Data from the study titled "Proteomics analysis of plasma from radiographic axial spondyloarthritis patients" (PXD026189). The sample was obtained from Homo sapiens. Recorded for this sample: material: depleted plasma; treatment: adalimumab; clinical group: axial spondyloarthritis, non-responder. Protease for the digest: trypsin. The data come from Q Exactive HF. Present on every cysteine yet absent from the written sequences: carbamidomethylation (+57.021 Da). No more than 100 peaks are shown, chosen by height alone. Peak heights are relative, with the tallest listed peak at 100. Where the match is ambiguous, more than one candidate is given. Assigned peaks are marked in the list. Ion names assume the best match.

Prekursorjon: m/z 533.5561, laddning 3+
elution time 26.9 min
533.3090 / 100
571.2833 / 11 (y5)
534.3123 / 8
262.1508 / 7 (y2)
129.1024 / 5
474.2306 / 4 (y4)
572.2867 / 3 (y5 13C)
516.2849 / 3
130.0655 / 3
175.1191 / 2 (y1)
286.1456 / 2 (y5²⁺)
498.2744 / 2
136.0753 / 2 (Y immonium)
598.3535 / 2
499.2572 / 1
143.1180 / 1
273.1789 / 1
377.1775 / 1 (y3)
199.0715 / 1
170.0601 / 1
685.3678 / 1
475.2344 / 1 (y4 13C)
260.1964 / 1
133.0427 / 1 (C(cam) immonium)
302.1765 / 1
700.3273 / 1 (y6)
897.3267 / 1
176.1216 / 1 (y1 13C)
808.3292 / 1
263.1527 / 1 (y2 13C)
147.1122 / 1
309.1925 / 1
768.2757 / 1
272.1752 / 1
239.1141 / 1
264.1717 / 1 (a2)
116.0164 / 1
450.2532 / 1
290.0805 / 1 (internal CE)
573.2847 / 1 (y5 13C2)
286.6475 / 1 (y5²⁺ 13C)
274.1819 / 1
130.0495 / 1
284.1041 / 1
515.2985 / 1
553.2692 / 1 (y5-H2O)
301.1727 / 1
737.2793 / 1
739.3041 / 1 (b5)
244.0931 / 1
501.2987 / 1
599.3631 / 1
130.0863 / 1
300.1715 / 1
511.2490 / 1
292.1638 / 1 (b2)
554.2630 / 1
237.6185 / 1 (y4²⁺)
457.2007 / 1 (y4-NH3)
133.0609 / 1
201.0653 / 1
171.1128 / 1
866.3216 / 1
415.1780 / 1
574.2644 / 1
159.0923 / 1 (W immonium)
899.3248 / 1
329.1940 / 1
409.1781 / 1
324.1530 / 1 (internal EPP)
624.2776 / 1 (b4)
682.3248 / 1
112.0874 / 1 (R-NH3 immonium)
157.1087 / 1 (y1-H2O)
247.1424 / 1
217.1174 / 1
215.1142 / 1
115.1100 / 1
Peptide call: KYW(+31.99)NDCEPPDSR
How sure: probable
Modified residues: dioxidation on W3
Monoisotopic mass: 1597.6467 Da
Mass error: -0.2 ppm
Backbone bonds with an ion: 9 of 11
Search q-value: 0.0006
Observed mass: 1597.646 Da